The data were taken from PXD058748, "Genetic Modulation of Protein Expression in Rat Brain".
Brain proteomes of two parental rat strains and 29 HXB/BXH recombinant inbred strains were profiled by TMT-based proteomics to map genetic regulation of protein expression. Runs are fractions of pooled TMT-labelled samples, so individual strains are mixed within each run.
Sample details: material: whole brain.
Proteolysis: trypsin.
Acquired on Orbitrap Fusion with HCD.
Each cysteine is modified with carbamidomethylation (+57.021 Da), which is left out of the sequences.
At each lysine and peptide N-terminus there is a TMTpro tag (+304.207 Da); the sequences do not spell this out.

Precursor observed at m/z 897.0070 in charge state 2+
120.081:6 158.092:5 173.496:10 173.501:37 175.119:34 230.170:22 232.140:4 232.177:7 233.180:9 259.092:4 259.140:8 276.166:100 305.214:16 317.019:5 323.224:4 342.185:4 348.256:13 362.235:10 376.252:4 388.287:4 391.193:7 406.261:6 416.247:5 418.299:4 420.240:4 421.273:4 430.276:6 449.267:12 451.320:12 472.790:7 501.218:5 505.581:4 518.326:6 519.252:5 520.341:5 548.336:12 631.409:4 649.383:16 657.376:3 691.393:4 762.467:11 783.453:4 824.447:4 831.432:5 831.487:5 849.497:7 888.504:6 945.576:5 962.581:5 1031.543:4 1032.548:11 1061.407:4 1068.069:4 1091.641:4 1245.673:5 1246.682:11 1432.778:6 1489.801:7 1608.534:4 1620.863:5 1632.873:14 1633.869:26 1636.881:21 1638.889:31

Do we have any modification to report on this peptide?
No reportable modification.

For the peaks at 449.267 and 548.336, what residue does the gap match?
A difference of 99.069 is observed; it matches valine (V), residue mass 99.068.

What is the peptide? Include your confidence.
GSVTISLQALQDTR
Match confidence: very strong, 99%

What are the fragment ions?
158.092 [y1-NH3], 175.119 [y1], 259.140 [y2-NH3], 276.166 [y2], 305.214 [cleaved tag], 362.235 [b1], 391.193 [y3], 421.273 [a2], 449.267 [b2], 519.252 [y4], 520.341 [a3], 548.336 [b3], 649.383 [b4], 762.467 [b5], 831.432 [y7], 831.487 [b6-H2O], 849.497 [b6], 962.581 [b7], 1031.543 [y9], 1245.673 [y11]

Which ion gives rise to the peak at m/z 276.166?
The peak at m/z 276.166 comes from y2, that is, the last 2 residues (TR), charge 1+.

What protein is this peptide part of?
Leucyl-cystinyl aminopeptidase (Lnpep, P97629), residues 192 to 205 (other genes whose proteins hold it: 1).

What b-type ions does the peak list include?
b1, b2, b3, b4, b5, b6 and b7.

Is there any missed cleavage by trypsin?
The peptide contains none.